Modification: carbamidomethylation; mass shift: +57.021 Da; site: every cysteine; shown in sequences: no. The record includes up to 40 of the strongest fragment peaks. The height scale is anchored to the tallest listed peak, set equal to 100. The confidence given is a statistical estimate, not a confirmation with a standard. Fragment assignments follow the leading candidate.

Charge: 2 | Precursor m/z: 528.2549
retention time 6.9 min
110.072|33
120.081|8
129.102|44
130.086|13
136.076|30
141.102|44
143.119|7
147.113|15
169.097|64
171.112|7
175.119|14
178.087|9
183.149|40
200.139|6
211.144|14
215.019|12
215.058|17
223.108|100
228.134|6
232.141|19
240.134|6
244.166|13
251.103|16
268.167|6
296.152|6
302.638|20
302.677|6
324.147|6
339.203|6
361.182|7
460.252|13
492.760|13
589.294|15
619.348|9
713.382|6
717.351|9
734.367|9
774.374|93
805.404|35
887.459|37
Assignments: [(147.113, "y1"), (619.348, "y6"), (734.367, "y7"), (805.404, "y8"), (251.103, "b2"), (129.102, "y1-18"), (130.086, "y1-17"), (717.351, "y7-17"), (223.108, "a2"), (136.076, "immonium Y")]
Candidates:
  SYADNASSLK (high)
Chemical formula: C44H70N12O18; Error: +2.0 ppm; Intensity explained: 34%; Bond coverage: 4 of 9

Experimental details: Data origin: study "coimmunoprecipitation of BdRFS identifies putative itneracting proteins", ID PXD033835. The biological source of the sample is Brachypodium distachyon. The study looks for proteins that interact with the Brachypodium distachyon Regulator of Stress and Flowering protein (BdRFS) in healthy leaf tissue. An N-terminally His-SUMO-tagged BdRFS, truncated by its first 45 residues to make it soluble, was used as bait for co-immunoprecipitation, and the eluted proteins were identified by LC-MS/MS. Recorded for this sample: material: leaf; health: healthy; extract: co-immunoprecipitation eluate, in-gel trypsin digest. Proteins were cut into peptides with trypsin. The mass spectrometer used was Q Exactive HF, with HCD as the fragmentation method.